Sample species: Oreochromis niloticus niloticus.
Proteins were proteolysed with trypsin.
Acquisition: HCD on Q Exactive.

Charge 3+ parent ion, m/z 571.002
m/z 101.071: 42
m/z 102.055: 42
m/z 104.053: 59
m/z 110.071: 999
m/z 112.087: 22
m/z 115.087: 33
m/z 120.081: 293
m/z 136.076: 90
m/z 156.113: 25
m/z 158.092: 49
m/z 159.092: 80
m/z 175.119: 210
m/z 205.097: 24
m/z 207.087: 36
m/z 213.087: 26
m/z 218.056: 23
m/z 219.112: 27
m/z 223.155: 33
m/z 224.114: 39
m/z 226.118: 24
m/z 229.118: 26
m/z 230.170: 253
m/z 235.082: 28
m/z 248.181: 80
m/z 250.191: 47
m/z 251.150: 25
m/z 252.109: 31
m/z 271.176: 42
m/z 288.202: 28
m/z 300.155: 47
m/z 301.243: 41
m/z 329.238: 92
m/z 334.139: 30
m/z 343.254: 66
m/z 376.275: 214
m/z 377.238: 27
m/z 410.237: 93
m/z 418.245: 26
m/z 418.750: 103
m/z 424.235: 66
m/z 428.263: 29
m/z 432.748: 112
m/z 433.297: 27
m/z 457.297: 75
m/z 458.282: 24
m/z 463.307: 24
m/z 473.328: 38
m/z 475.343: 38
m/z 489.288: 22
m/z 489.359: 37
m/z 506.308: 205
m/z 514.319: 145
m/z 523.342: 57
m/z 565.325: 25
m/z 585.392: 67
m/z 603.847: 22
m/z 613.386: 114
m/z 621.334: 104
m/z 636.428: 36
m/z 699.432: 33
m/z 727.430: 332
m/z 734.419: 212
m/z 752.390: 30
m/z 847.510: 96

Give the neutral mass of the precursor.
Mass (neutral) 1709.984 Da, computed as (m/z − 1.00728) × 3.

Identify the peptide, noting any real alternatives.
(tmt)-VQGVNHLLDAFLR
Conf.: 0.99

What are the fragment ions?
101.071: Imm-Q, 110.071: Imm-H, 112.087: Imm-R-NH3, 120.081: Imm-F, 158.092: y1-NH3+, 175.119: y1+, 219.112: internal AF, 223.155: internal HL-CO, 224.114: internal NH-CO, 229.118: internal LD, 230.170: cleaved tag, 251.150: internal HL, 252.109: internal NH, 271.176: y2-NH3+, 288.202: y2+, 300.155: internal LDA, 301.243: a1+, 329.238: b1+, 334.139: internal DAF, 418.245: y3-NH3+, 424.235: b6-NH3++, 432.748: b6++, 457.297: b2+, 489.288: b7++, 506.308: y4+, 514.319: b3+, 565.325: precursor-NH3+++, 585.392: a4+, 613.386: b4+, 621.334: y5+, 699.432: a5+, 727.430: b5+, 734.419: y6+, 847.510: y7+

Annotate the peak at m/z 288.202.
m/z: 288.202 | Ion: y2+ | Description: the last 2 residues (LR), charge 1+

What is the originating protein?
Leucine carboxyl methyltransferase 1 (LCMT1, I3KUV4), residues 65 to 77.